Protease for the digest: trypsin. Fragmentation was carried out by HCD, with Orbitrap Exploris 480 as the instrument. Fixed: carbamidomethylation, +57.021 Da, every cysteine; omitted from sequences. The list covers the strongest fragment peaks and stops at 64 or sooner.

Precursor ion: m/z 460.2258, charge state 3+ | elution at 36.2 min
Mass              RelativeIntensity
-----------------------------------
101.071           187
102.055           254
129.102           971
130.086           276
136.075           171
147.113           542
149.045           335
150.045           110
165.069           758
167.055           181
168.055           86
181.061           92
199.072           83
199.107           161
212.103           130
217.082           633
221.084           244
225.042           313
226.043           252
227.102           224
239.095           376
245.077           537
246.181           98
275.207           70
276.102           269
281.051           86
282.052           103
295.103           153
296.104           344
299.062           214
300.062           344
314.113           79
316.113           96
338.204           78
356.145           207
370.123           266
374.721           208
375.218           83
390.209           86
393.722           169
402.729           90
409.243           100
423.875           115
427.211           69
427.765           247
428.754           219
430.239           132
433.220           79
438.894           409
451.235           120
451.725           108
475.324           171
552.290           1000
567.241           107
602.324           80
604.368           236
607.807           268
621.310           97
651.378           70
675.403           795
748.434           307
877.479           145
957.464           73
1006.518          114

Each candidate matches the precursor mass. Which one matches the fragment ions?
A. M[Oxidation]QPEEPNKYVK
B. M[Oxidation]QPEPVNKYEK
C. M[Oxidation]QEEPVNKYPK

A, i.e. M[Oxidation]QPEEPNKYVK. Series b and y, matched ions: 10 for A, 5 for B and 5 for C.

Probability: 99%
What each peak is: imm(Q) at 101.071, imm(E) at 102.055, y_1-H2O at 129.102, y_1-NH3 at 130.086, imm(Y) at 136.075, y_1 at 147.113, b_2-CH4SO at 212.103, y_2 at 246.181, b_2 at 276.102, int(PEE) at 356.145, y_6++ at 374.721, y_3 at 409.243, y_7-H2O++ at 430.239, precursor-CH4SO+++ at 438.894, y_9++ at 552.290, b_5-CH4SO at 567.241, y_10-NH3++ at 607.807, y_5 at 651.378, y_6 at 748.434, y_7 at 877.479, y_8 at 1006.518